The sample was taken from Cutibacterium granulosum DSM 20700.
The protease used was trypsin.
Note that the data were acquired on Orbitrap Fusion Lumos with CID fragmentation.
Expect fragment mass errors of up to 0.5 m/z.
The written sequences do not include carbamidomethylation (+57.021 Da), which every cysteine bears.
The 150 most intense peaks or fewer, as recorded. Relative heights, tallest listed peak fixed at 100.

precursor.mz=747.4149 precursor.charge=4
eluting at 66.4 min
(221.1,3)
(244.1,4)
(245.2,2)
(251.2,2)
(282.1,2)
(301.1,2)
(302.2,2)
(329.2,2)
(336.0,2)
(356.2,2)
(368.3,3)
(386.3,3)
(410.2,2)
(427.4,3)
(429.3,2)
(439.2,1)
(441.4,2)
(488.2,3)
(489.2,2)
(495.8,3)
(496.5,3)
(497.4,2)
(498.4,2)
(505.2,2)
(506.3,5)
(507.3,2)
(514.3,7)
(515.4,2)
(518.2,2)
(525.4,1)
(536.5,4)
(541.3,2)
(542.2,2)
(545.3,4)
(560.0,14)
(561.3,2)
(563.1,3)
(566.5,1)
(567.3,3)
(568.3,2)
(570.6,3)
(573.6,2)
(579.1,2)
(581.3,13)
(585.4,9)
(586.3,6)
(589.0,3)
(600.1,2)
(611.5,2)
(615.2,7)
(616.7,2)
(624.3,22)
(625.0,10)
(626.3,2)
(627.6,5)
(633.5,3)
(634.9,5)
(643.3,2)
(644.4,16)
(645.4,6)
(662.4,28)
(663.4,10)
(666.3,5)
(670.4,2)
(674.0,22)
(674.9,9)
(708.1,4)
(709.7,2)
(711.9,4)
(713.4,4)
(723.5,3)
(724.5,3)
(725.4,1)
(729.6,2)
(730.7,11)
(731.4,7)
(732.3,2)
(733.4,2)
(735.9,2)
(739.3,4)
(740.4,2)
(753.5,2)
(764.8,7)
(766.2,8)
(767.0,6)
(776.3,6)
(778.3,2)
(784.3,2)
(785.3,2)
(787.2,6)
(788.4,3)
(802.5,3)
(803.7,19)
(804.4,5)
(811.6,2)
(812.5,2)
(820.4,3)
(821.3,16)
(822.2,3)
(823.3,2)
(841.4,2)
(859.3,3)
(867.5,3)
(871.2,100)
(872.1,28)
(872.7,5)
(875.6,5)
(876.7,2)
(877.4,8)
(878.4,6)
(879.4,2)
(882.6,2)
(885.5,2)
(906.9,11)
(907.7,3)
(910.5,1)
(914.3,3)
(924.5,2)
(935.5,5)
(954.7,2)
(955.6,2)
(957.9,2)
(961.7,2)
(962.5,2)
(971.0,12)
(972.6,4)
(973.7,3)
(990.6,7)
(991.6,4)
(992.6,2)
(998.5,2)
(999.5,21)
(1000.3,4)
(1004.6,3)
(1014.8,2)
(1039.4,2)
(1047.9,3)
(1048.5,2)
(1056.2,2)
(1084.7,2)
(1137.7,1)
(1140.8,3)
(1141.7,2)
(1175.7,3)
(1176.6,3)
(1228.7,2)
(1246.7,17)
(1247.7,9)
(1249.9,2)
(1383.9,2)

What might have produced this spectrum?
TFSGLGVSAGIGQAPALLVEPAPGLPARDPK
Assignment confidence: 0.99

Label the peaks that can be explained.
871.2 (y17++), 662.4 (b7+), 674.0 (y13++), 624.3 (y12++ or b14++), 999.5 (y20++), 1246.7 (b14+), 644.4 (b7-H2O+), 821.3 (b18++), 560.0 (y11++), 581.3 (y17+++), 971.0 (y19++), 906.9 (y18++), 730.7 (y14++), 663.4 (b7+ M+1), 877.4 (b10+), 731.4 (b8-H2O+), 990.6 (b11+), 645.4 (b7-H2O+ M+1), 506.3 (b5+), 244.1 (y2+), 991.6 (b11+ M+1), 221.1 (a2+), 820.4 (b9+), 1175.7 (b13+), 507.3 (b5+ M+1), 732.3 (b8-H2O+ M+1)

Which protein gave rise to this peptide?
Phosphoenolpyruvate-protein phosphotransferase (L860_09580, A0A9X5R305), residues 3 to 33; the same sequence is also encoded elsewhere (other genes: 1).